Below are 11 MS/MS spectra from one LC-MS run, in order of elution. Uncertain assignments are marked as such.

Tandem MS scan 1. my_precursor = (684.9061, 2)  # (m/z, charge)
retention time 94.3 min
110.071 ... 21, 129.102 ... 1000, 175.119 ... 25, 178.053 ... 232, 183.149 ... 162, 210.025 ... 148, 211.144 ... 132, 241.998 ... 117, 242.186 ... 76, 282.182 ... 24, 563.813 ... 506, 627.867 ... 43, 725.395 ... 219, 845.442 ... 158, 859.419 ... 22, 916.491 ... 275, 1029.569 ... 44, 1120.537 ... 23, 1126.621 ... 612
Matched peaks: y(1) = 175.119, y(8) = 845.442, y(9) = 916.491, y(10) = 1029.569, y(11) = 1126.621, y(11)++ = 563.813, y(12)++ = 627.867, b(2) = 242.186, internal PL-CO = 183.149, internal PL = 211.144, internal PLA = 282.182
Likeliest peptide: IKPLASAEAQIAR selected as M+1
Match probability: 0.99

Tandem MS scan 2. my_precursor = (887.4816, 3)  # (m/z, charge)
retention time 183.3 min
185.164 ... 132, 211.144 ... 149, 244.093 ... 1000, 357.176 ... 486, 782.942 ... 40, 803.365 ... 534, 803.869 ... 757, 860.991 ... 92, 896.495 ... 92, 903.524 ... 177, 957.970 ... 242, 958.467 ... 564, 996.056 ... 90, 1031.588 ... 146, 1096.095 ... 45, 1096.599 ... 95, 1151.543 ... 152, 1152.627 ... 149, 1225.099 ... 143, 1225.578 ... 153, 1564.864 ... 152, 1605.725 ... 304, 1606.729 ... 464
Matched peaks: y(8) = 903.524, y(14) = 1564.864, y(14)++ = 782.942, y(16)++ = 860.991, y(17)++ = 896.495, y(19)++ = 996.056, y(20)++ = 1031.588, y(21)++ = 1096.095, y(22)++ = 1152.627, b(2) = 244.093, b(3) = 357.176, y(21)++ 13C = 1096.599
Likeliest peptide: DQIIEAAQAGVN(+0.98)GYVVKPFTAQVLK
Match probability: 0.85

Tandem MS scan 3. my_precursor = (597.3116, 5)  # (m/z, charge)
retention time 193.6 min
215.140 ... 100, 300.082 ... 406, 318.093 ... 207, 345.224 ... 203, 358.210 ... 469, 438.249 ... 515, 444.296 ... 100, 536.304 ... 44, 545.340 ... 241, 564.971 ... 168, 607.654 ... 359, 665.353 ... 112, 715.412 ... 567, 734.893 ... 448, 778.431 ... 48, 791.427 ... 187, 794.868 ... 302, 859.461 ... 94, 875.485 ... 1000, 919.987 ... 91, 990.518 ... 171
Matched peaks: y(3) = 345.224, y(5) = 545.340
Likeliest peptide: QWSPQLQALTDEALKADPNEVTSLGLR selected as M+2
Match probability: 0.25
Could also be: QWSPQLQALTDEALKADPN(+0.98)EVTSLGLR selected as M+1 (0.20); QWSPQLQ(+0.98)ALTDEALKADPNEVTSLGLR selected as M+1 (0.05); QWSPQ(+0.98)LQALTDEALKADPNEVTSLGLR selected as M+1 (0.05)
The 1 Da shift has two readings: isotope or deamidation.

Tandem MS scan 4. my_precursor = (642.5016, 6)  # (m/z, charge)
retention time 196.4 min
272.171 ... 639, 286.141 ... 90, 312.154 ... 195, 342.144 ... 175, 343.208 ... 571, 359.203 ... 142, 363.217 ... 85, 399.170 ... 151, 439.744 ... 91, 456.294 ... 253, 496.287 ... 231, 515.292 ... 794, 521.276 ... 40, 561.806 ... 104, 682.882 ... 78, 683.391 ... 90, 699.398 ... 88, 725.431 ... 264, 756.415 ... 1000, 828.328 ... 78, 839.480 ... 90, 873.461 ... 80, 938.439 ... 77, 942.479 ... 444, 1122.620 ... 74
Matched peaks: y(3) = 359.203, y(5) = 515.292, y(7) = 725.431, y(7)++ = 363.217, y(8) = 839.480, b(9)++ = 439.744, b(10)++ = 496.287, b(11)++ = 561.806, internal PVD = 312.154
Likeliest peptide: HGNKGVVSVIMPVEDMPHDANGTPVDVVLNPLGVPSR selected as M+3
Match probability: 0.50
Could also be: HGNKGVVSVIMPVEDMPHDAN(+0.98)GTPVDVVLNPLGVPSR selected as M+2 (0.05)
The 1 Da shift has two readings: isotope or deamidation.

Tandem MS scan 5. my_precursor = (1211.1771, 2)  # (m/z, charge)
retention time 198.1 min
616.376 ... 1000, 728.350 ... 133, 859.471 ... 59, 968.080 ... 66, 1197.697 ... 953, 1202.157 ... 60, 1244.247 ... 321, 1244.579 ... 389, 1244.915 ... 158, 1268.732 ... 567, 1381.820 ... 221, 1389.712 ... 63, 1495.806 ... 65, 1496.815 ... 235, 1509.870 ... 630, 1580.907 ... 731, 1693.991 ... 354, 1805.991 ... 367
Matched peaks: y(5) = 616.376, y(8) = 859.471, y(11) = 1197.697, y(12) = 1268.732, y(13) = 1381.820, y(15) = 1509.870, y(16) = 1580.907, y(17) = 1693.991, y(19)++ = 968.080, b(8) = 728.350, b(20) = 1805.991, precursor-H2O++ = 1202.157
Likeliest peptide: GVSAGDQLIAGALAPIKAGN(+0.98)SLQLR
Match probability: 0.90

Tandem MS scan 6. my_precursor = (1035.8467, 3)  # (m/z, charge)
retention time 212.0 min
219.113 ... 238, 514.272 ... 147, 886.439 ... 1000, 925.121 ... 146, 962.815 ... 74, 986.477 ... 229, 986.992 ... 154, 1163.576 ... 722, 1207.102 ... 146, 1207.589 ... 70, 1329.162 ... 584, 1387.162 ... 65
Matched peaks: y(4) = 514.272, y(16)++ = 986.477, y(19)++ = 1163.576, y(20)++ = 1207.102, y(22)++ = 1329.162, b(2) = 219.113
Likeliest peptide: AFLDPFSPEKPEETRFWQGVLDTTHR selected as M+2
Match probability: 0.60

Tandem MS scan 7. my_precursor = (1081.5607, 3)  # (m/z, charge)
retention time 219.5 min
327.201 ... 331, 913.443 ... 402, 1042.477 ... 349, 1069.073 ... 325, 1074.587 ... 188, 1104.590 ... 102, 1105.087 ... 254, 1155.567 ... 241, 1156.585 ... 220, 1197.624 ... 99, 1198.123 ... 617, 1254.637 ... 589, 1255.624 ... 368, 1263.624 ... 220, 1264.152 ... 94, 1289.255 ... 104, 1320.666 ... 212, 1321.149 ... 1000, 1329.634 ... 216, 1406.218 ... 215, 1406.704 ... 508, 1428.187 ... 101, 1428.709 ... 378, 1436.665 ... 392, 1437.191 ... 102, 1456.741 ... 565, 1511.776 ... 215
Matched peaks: y(8) = 913.443, y(9) = 1042.477, y(10) = 1155.567, y(11) = 1254.637, y(14) = 1511.776, b(9) = 1074.587
Likeliest peptide: FQEKVTDLLIEDGQLTGVVLESGEQLHSR selected as M+2
Match probability: 0.35
Could also be: FQEKVTDLLIEDGQ(+0.98)LTGVVLESGEQLHSR selected as M+1 (0.20)
The 1 Da shift has two readings: isotope or deamidation.

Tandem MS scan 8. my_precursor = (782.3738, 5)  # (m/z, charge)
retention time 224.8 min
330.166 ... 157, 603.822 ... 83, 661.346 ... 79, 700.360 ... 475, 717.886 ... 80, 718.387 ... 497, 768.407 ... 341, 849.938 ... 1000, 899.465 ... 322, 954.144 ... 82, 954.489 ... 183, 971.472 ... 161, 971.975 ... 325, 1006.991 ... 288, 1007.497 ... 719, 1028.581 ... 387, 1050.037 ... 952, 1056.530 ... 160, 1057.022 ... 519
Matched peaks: y(10)++ = 603.822, y(11)++ = 661.346, y(12)++ = 717.886, y(13)++ = 768.407, y(14)++ = 849.938, y(15)++ = 899.465, y(18)++ = 1050.037, y(18)+++ = 700.360, internal TLD = 330.166, y(12)++ 13C = 718.387
Likeliest peptide: ALFDTAC(+57.02)QQAWN(+0.98)VDGEPGFVYTLDWADRPVVHAR selected as M+2
Match probability: 0.30
Could also be: ALFDTAC(+57.02)QQAWNVDGEPGFVYTLDWADRPVVHAR selected as M+3 (0.15); ALFDTAC(+57.02)QQ(+0.98)AWNVDGEPGFVYTLDWADRPVVHAR selected as M+2 (0.05); ALFDTAC(+57.02)Q(+0.98)QAWNVDGEPGFVYTLDWADRPVVHAR selected as M+2 (0.05)
The 1 Da shift has two readings: isotope or deamidation.

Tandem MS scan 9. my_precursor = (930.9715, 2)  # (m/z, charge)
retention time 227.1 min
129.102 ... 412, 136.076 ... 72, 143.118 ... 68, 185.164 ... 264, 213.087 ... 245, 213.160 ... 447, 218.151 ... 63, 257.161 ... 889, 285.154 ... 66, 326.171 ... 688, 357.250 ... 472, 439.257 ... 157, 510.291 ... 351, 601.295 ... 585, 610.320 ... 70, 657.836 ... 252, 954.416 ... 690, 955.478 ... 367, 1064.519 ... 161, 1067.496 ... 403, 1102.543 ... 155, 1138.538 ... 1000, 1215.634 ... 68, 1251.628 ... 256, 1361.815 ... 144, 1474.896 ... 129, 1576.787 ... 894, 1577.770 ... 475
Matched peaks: y(2) = 218.151, y(9) = 954.416, y(10) = 1067.496, y(11) = 1138.538, y(12) = 1251.628, y(15) = 1576.787, b(4) = 285.154, b(7) = 610.320, y(1)-H2O = 129.102, a(4) = 257.161, internal IPD = 326.171, internal IPDL = 439.257, internal PDLIA = 510.291, Imm-Y = 136.076
Likeliest peptide: GGGIPDLIAIYQDASGN(+0.98)AK
Match probability: 0.50
Could also be: GGGIPDLIAIYQ(+0.98)DASGNAK (0.35)
Localization is not certain.

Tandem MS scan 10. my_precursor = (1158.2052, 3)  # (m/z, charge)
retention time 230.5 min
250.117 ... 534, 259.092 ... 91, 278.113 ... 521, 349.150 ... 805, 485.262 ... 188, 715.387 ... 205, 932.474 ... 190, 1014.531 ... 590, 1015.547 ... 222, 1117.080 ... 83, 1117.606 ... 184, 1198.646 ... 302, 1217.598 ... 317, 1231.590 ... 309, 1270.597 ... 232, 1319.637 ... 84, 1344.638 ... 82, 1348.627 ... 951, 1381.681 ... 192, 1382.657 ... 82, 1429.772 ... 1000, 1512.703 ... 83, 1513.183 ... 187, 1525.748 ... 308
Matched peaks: y(9) = 1014.531, y(11) = 1198.646, y(14) = 1525.748, b(2) = 278.113, b(3) = 349.150, a(2) = 250.117
Likeliest peptide: NYAVDFDGDGHINIWNNPDDAIGSVASYFKR selected as M+2
Match probability: 0.40
Could also be: NYAVDFDGDGHIN(+0.98)IWNNPDDAIGSVASYFKR selected as M+1 (0.05); NYAVDFDGDGHINIWN(+0.98)NPDDAIGSVASYFKR selected as M+1 (0.05)
The 1 Da shift has two readings: isotope or deamidation.

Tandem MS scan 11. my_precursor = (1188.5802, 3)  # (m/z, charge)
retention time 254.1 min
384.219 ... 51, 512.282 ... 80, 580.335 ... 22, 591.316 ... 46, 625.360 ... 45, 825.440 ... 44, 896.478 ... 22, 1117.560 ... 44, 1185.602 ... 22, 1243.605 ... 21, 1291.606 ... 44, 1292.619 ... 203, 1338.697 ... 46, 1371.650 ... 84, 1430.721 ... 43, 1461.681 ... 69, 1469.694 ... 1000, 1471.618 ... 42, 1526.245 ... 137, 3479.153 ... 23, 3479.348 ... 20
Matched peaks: y(7) = 825.440, y(8) = 896.478, y(20)++ = 1185.602, y(22)++ = 1291.606, y(23)++ = 1371.650, y(25)++ = 1469.694, y(26)++ = 1526.245, b(4) = 384.219, b(5) = 512.282, b(6) = 625.360
Likeliest peptide: LGVNQLPVC(+57.02)PDYHELDDFIEAQLAAHEEVLK selected as M+1
Match probability: 0.90

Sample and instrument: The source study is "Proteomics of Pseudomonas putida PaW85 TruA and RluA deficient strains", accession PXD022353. The sample comes from Pseudomonas putida KT2440. Sample conditions: strain: PaW85 (KT2440 isogenic); material: whole cells; genotype: rluA deletion; medium: M9 glucose + casamino acids; time: mid-log phase. Protease for the digest: trypsin. What were the spectra measured on? LTQ Orbitrap XL.